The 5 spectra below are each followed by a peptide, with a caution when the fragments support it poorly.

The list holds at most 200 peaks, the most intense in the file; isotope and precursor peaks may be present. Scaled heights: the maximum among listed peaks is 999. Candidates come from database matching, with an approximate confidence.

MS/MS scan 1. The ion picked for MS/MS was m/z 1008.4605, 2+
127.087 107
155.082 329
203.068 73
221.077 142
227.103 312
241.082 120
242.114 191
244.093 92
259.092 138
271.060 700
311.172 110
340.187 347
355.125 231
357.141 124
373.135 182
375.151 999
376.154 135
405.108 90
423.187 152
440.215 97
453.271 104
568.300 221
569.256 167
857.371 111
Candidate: EENITVPELLDEC(+57.02)VPGSD (prob. 60%)
Annotation: y4 at 375.151 | PEL internal at 340.187 | PG internal at 155.082 | PE internal at 227.103 | b3-H2O at 355.125 | PELLD internal at 568.300 | PGS internal at 242.114 | b3 at 373.135 | b5-H2O at 569.256 | y2 at 221.077 | b2 at 259.092 | y4 iso1 at 376.154 | y4-H2O at 357.141 | b2-H2O at 241.082 | PG-CO internal at 127.087 | PELL internal at 453.271 | EN internal at 244.093 | DEC(+57.02) internal at 405.108 | y2-H2O at 203.068

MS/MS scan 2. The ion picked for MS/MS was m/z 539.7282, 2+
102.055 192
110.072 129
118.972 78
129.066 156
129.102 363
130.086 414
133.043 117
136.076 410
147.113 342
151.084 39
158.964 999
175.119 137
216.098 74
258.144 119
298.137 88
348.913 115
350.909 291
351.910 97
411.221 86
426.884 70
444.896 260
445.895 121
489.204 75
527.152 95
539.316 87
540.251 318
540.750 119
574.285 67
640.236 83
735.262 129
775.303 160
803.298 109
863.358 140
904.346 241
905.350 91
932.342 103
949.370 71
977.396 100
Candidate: TNC(+57.02)ELYEK + a sodium ion in place of a proton (+21.982 Da) (site open) (prob. 90%)
Annotation: y1-NH3 at 130.086 | imm(Y) at 136.076 | y1-H2O at 129.102 | y1 at 147.113 | a7 at 904.346 | imm(E) at 102.055 | a6 at 775.303 | y6 at 863.358 | y2-H2O at 258.144 | imm(C(cam)) at 133.043 | b6 at 803.298 | b7 at 932.342 | y7 at 977.396 | b4 at 527.152 | a7 iso1 at 905.350 | b5 at 640.236 | y7 2+ at 489.204 | b2 at 216.098

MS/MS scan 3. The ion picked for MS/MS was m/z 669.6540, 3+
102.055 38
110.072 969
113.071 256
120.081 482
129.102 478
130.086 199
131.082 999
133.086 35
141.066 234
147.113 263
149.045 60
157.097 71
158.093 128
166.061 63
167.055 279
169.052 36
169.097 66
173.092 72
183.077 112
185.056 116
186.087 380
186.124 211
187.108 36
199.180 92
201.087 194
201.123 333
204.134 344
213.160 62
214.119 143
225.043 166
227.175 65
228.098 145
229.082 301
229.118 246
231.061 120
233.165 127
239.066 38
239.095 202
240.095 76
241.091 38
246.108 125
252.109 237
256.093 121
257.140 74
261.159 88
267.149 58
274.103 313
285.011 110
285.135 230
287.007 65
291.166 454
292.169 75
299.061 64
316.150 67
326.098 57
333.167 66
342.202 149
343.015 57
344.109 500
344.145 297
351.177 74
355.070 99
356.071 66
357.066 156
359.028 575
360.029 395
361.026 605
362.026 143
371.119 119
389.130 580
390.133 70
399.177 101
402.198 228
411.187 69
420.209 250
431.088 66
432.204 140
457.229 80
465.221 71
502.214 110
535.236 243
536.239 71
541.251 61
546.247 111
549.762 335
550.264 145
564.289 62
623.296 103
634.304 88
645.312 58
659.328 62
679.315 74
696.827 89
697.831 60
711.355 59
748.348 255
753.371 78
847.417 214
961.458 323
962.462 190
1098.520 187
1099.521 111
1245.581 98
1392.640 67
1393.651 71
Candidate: (+57.02)-TDDIIFFHNVNVDESGK (prob. 70%); TD(+57.02)DIIFFHNVNVDESGK (prob. 5%)
Annotation, assuming the first: a1 at 131.082 | imm(H) at 110.072 | b3 at 389.130 | imm(F) at 120.081 | y1-H2O at 129.102 | y3 at 291.166 | y2 at 204.134 | y10 2+ at 549.762 | DI-CO internal at 201.123 | y9 at 961.458 | b2 at 274.103 | DDI internal at 344.145 | y1 at 147.113 | y7 at 748.348 | y4 at 420.209 | DI internal at 229.118 | y5 at 535.236 | HN internal at 252.109 | FH internal at 285.135 | y4-H2O at 402.198 | y8 at 847.417 | y2-H2O at 186.124 | y1-NH3 at 130.086 | y9 iso1 at 962.462 | y10 at 1098.520 | DII internal at 342.202 | y10 2+ iso1 at 550.264 | NV internal at 214.119 | FFH internal at 432.204 | IF-CO internal at 233.165 | a2 at 246.108 | b2-H2O at 256.093 | DD internal at 231.061 | b3-H2O at 371.119 | FFHN internal at 546.247 | y10 iso1 at 1099.521 | b4 at 502.214 | y11 2+ at 623.296 | FHN internal at 399.177 | y11 at 1245.581 | II-CO internal at 199.180 | y12 2+ at 696.827 | y6 at 634.304 | IF internal at 261.159 | DDII internal at 457.229 | y13 2+ at 753.371 | y3 iso1 at 292.169 | FH-CO internal at 257.140 | HNV internal at 351.177 | HNVN internal at 465.221 | y5 iso1 at 536.239 | b3 iso1 at 390.133 | II internal at 227.175 | y10-NH3 2+ at 541.251 | imm(E) at 102.055 | y2-NH3 at 187.108

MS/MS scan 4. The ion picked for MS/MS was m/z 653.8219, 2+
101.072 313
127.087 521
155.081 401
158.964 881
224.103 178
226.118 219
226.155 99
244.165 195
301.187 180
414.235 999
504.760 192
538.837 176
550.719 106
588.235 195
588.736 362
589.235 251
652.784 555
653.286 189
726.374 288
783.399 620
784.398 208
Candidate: GPSGPQGPSGAP(+15.99)GPK (prob. 75%)
Annotation: y4 at 414.235 | y9 at 783.399 | a2 at 127.087 | b2 at 155.081 | imm(Q) at 101.072 | y8 at 726.374 | PQ internal at 226.118 | y9 iso1 at 784.398 | y2 at 244.165 | y11 2+ at 504.760 | y3 at 301.187 | b3-H2O at 224.103 | y2-H2O at 226.155

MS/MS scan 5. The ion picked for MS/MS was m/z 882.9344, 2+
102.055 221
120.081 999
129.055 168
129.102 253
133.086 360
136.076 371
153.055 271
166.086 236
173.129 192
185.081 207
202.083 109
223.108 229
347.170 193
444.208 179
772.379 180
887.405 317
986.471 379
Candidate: VFM(+15.99)QHIDVLENSLGF (prob. 90%)
Annotation: imm(F) at 120.081 | b8 at 986.471 | b7 at 887.405 | y1 at 166.086 | y2 at 223.108 | imm(E) at 102.055 | b6 at 772.379 | b7 2+ at 444.208 | NS internal at 202.083

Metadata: Biological source: Rattus norvegicus. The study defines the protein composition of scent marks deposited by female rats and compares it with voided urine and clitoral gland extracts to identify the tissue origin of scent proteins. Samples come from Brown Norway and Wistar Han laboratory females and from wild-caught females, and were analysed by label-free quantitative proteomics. The protease used was trypsin.